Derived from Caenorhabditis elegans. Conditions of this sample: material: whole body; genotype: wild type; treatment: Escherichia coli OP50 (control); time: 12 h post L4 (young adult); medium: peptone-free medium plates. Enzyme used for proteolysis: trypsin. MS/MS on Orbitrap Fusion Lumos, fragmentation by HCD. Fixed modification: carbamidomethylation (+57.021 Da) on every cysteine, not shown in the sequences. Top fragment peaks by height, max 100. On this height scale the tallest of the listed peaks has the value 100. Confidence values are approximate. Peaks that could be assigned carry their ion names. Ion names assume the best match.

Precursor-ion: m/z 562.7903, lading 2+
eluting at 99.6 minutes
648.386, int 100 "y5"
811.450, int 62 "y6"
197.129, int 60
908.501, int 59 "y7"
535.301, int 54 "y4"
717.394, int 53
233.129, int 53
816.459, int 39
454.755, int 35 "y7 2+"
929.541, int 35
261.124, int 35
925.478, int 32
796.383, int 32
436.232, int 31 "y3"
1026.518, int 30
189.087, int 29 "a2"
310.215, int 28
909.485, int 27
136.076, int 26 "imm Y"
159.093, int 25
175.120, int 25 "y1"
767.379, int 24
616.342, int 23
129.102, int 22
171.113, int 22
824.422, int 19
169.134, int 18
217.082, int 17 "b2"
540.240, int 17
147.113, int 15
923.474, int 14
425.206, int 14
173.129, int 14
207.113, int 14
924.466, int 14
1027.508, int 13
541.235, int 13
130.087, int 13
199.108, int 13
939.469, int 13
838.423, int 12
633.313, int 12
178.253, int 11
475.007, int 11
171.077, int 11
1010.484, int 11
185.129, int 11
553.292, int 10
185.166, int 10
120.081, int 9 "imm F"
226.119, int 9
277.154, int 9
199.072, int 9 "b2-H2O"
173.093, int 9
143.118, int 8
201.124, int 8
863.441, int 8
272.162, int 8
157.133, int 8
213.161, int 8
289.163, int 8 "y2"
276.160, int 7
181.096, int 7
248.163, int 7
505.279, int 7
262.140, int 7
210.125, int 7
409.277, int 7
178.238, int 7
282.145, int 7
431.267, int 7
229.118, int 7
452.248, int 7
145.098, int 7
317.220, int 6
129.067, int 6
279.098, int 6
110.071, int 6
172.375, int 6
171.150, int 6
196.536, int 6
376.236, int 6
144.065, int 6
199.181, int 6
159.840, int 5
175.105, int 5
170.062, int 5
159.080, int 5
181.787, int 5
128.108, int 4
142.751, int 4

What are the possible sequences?
TDPYLVFNR 99%